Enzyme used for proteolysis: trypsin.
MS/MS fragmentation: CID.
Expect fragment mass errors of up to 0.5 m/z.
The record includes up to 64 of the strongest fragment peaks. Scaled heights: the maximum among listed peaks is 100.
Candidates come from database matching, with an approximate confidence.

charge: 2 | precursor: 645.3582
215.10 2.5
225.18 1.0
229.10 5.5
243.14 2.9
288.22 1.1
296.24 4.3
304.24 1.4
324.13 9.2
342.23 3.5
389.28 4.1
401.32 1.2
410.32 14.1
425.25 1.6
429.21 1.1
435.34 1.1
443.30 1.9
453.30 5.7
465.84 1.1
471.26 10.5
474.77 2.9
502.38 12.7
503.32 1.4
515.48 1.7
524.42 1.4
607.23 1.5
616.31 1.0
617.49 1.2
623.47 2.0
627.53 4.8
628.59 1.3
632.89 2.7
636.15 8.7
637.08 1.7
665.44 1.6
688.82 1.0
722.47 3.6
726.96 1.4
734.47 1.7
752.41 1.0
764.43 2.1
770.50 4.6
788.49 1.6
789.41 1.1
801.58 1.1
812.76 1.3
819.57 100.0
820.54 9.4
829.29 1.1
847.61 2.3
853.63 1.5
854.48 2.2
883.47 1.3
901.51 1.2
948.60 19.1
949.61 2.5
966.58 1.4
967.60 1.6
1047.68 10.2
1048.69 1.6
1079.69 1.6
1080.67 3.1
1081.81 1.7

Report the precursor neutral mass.
1288.702 Da, i.e. (m/z − 1.00728) × 2.

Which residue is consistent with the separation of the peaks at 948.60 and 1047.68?
The difference is 99.08, which corresponds to valine (V), residue mass 99.07.

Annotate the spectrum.
389.28,y3 +TIR
502.38,y4 +L
722.47,y6 +GY
819.57,y7 +P
410.32,y7^2+
948.60,y8 +E
474.77,y8^2+
1047.68,y9 +V
243.14,b2 +EL
342.23,b3 +V
471.26,b4 +E
453.30,b4-H2O
770.50,b7-H2O
215.10,a2
324.13,b3-H2O or y5-H2O^2+
636.15,precursor-H2O^2+
503.32,y4 13C
820.54,y7 13C
949.61,y8 13C
1048.69,y9 13C

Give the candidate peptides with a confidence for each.
ELVEPGYLTIR (prob. 99%)